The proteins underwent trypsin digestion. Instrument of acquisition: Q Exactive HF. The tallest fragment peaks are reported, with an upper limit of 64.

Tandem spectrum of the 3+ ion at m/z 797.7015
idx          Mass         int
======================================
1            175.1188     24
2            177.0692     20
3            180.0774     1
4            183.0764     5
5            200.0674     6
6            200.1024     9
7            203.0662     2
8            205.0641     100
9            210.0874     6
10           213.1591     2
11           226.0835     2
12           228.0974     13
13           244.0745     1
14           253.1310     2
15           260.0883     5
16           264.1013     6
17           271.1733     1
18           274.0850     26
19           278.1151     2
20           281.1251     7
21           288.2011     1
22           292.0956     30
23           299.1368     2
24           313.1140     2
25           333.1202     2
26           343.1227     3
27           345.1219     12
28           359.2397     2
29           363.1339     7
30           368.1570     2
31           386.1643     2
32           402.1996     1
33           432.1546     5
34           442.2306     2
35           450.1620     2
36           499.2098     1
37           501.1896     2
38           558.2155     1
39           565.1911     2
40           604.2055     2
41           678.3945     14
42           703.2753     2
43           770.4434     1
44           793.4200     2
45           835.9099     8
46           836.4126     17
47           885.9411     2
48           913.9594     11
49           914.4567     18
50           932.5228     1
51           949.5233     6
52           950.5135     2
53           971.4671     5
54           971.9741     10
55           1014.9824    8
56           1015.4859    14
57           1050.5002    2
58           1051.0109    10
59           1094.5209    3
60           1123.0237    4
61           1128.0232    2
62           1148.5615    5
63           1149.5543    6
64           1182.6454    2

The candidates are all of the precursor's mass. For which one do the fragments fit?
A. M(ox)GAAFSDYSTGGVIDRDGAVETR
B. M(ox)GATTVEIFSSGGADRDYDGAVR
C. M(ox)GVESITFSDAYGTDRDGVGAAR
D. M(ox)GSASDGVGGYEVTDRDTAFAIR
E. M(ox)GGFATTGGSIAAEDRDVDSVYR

D
Count the b and y ions that match: 2 for A, 2 for B, 2 for C, 16 for D and 2 for E.

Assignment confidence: 99%
Fragment matches:
- 175.12: y1
- 288.20: y2
- 359.24: y3
- 678.39: y6
- 793.42: y7
- 949.52: y8
- 835.91: y15^2
- 913.96: y17^2
- 971.47: y18^2
- 1014.98: y19^2
- 1050.50: y20^2
- 205.06: b2
- 292.10: b3
- 363.13: b4
- 450.16: b5
- 565.19: b6
- 271.17: y2-17
- 1148.56: y10-17
- 228.10: b3-64
- 274.09: b3-18
- 299.14: b4-64
- 345.12: b4-18
- 386.16: b5-64
- 432.15: b5-18
- 501.19: b6-64
- 558.22: b7-64
- 604.21: b7-18
- 703.28: b8-18
- 177.07: a2
- 264.10: a3
- 203.07: internal SD
- 260.09: internal SDG
- 278.12: internal GGY
- 914.46: y17^2 isotope
- 971.97: y18^2 isotope
- 1015.49: y19^2 isotope